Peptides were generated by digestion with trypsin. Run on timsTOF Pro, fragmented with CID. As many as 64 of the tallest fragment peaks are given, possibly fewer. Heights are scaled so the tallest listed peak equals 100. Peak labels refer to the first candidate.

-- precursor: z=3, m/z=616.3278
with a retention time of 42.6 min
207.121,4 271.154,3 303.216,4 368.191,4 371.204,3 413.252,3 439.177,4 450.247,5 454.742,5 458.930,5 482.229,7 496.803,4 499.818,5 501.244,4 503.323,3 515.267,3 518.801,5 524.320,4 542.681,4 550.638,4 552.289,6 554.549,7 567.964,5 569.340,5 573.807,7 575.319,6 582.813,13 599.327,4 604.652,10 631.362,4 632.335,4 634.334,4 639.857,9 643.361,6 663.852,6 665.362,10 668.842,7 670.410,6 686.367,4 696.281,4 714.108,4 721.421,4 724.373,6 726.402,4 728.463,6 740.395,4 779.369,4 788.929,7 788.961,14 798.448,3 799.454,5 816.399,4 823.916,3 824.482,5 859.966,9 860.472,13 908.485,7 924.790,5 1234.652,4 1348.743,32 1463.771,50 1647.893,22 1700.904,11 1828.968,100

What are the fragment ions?
y2 +RK (303.216); y5 +EEA (632.335); y9++ (582.813); y11 +AL (1348.743); y12 +D (1463.771); y13++ +L (788.929); y14 +A (1647.893); y15++ +A (859.966); y9-H2O++ (573.807); y15-H2O (1700.904); b5-NH3 (482.229); b6-H2O (552.289); b7-H2O (665.362); b11-H2O++ (599.327); b12-H2O++ (663.852); y15++ isotope (860.472)

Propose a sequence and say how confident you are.
QAALDALEKFQEEARK 99%

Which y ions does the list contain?
y2, y5, y9, y11, y12, y13, y14 and y15.

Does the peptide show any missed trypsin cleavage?
2 in total, after K9 and R15.